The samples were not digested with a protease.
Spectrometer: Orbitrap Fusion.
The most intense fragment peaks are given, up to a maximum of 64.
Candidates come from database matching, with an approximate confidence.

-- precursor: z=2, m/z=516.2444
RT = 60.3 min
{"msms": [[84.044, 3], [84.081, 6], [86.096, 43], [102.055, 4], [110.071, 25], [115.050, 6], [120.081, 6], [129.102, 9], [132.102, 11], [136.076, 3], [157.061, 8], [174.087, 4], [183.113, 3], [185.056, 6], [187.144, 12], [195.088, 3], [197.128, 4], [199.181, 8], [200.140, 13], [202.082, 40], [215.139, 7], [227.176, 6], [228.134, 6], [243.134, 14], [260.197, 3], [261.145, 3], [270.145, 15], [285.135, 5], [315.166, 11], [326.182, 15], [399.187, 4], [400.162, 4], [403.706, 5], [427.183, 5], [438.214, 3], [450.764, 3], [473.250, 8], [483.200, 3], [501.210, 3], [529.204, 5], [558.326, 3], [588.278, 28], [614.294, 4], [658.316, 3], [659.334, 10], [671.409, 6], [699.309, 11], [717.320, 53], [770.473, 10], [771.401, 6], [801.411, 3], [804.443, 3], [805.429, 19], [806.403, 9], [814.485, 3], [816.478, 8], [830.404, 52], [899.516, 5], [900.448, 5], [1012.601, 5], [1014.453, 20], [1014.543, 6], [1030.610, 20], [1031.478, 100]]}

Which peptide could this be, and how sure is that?
SNIEDFHGL (99%)

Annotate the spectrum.
* 84.044 = Imm-E-H2O
* 86.096 = Imm-L/I
* 102.055 = Imm-E
* 110.071 = Imm-H
* 120.081 = Imm-F
* 132.102 = y1
* 174.087 = a2
* 185.056 = b2-NH3
* 195.088 = internal HG
* 200.140 = internal NI-CO
* 202.082 = b2
* 215.139 = internal IE-CO
* 228.134 = internal NI
* 243.134 = internal IE
* 285.135 = internal FH
* 315.166 = b3
* 326.182 = y3
* 400.162 = internal DFH
* 427.183 = b4-NH3
* 473.250 = y4
* 529.204 = internal EDFH
* 588.278 = y5
* 699.309 = y6-H2O
* 717.320 = y6
* 830.404 = y7
* 1031.478 = precursor

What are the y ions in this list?
y1, y3, y4, y5, y6 and y7.

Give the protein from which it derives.
Matrin-3 (MATR3, P43243), residues 276 to 284.

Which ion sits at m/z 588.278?
The peak at m/z 588.278 belongs to y5, i.e. the last 5 residues (DFHGL), charge 1+.

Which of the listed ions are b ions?
b2 and b3.